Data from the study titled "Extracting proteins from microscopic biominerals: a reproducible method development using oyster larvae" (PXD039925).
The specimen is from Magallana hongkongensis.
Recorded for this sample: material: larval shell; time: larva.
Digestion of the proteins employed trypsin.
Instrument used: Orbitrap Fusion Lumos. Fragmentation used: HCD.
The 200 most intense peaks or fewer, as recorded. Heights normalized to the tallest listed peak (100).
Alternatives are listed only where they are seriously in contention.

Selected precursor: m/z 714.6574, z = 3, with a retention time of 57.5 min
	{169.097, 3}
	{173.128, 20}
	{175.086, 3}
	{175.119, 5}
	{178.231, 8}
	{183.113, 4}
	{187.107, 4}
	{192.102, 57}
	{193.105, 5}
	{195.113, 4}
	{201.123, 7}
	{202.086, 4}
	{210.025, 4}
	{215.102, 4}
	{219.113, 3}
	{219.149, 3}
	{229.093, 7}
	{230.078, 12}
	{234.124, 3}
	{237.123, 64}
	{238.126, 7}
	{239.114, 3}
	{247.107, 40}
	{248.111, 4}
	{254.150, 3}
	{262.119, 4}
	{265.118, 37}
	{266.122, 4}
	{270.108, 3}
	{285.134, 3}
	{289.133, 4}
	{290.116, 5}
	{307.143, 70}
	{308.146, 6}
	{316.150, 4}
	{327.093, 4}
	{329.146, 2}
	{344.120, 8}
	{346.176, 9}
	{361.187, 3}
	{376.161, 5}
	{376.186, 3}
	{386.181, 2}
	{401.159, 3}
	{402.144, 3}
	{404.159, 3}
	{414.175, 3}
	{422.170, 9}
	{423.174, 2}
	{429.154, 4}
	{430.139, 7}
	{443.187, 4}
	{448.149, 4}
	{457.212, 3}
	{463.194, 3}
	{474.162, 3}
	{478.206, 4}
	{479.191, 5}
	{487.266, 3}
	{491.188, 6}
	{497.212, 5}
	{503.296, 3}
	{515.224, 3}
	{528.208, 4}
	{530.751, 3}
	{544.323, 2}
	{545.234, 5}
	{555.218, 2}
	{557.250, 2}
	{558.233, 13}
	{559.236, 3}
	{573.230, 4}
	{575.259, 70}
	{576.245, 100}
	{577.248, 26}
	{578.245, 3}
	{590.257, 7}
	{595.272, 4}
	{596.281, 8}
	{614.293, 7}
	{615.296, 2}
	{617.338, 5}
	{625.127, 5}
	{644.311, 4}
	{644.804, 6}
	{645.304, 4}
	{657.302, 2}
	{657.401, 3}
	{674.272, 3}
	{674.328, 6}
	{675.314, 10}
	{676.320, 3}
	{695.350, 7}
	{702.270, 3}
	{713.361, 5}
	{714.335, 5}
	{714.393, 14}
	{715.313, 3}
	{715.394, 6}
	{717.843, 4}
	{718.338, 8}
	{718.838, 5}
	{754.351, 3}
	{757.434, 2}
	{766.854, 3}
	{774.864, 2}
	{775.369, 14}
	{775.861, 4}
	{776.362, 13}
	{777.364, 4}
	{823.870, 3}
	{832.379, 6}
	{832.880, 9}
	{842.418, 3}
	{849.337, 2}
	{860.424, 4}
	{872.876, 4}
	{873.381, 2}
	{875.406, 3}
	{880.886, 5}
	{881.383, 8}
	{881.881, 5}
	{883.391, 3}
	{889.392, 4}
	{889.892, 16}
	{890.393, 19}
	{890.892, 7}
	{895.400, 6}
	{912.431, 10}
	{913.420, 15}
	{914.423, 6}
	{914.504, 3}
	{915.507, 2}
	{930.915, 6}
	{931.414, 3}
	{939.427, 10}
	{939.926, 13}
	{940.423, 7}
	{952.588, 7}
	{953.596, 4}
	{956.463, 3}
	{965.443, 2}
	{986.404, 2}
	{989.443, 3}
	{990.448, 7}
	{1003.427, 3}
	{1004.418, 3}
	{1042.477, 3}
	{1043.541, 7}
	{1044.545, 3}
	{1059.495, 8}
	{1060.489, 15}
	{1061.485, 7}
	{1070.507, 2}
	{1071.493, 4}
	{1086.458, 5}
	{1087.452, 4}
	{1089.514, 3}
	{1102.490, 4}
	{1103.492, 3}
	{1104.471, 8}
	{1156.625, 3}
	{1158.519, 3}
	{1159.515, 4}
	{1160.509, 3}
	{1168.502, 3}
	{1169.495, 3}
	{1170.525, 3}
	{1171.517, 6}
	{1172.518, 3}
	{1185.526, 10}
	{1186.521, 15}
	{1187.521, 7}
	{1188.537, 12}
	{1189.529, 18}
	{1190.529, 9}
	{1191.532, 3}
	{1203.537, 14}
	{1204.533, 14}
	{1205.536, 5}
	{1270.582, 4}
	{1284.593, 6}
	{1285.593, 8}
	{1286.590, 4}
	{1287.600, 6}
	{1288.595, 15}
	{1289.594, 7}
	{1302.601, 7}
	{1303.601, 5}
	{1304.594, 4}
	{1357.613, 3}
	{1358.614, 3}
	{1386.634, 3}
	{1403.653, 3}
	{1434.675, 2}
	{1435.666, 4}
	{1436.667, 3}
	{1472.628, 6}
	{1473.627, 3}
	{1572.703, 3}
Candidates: {"YTVDNNFVEFHTVPGN[+0.9840]C[+57.0215]K": "99%"}
Mods: deamidation on N16 and carbamidomethylation on C17 | Theoretical neutral mass: 2140.9524 Da | Mass error: -0.9 ppm | Bond coverage: 13 of 17 | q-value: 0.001 | Observed mass: 2140.950 Da | Residues the ladder does not order: Y1-T2, D4-N6, C17-K18
Ions assigned: y5+ = 576.245; y2+ = 307.143; a2+ = 237.123; b2-H2O+ = 247.107; b2+ = 265.118; y5+ iso1 = 577.248; int(TV-CO) = 173.128; y15++ iso1 = 890.393; y10+ = 1189.529; y15++ = 889.892; y9+ = 1060.489; y8+ = 913.420; y11+ = 1288.595; y7+ = 776.362; y16++ iso1 = 939.926; int(DN) = 230.078; y6+ = 675.314; y16++ = 939.427; y3+ = 422.170; b3-H2O+ = 346.176; y10+ iso1 = 1190.529; int(DNN) = 344.120; y15-NH3++ = 881.383; y12++ = 718.338; int(TV) = 201.123; a2+ iso1 = 238.126; int(PGN[+0.9840]C[+57.0215]) = 430.139; y9+ iso1 = 1061.485; y11+ iso1 = 1289.594; y16++ iso2 = 940.423; y15++ iso2 = 890.892; int(NN) = 229.093; int(DNNF) = 491.188; y11++ = 644.804; y2+ iso1 = 308.146; y10-H2O+ = 1171.517; y8+ iso1 = 914.423; y16-NH3++ = 930.915; y2-NH3+ = 290.116; y15-NH3++ iso1 = 881.881; y12++ iso1 = 718.838; y4+ = 479.191; int(NNF) = 376.161; y15-H2O++ = 880.886; y2-H2O+ = 289.133; int(TV-H2O) = 183.113; y12+ = 1435.666; b2+ iso1 = 266.122; b2-H2O+ iso1 = 248.111; y7+ iso1 = 777.364; y10++ = 595.272; int(VD) = 215.102; int(NF) = 262.119; y11-H2O+ = 1270.582; int(VD-CO) = 187.107; y11++ iso1 = 645.304; int(TVD) = 316.150; int(VDNN) = 443.187; b14-NH3++ = 823.870; y16-NH3++ iso1 = 931.414; int(FH) = 285.134; y9++ = 530.751; int(PGN[+0.9840]) = 270.108; y12+ iso1 = 1436.667; int(EFH) = 414.175; y5+ iso2 = 578.245; y8++ = 457.212; int(VPG) = 254.150; int(NF-CO) = 234.124; y10+ iso2 = 1191.532; y6+ iso1 = 676.320; int(NFV) = 361.187; y3-H2O+ = 404.159; int(FVE) = 376.186; y9-H2O+ = 1042.477; y10-H2O+ iso1 = 1172.518; int(EFHT) = 515.224; int(HT) = 239.114; int(VDN) = 329.146; y3+ iso1 = 423.174; b13-H2O++ = 774.864; int(FHT) = 386.181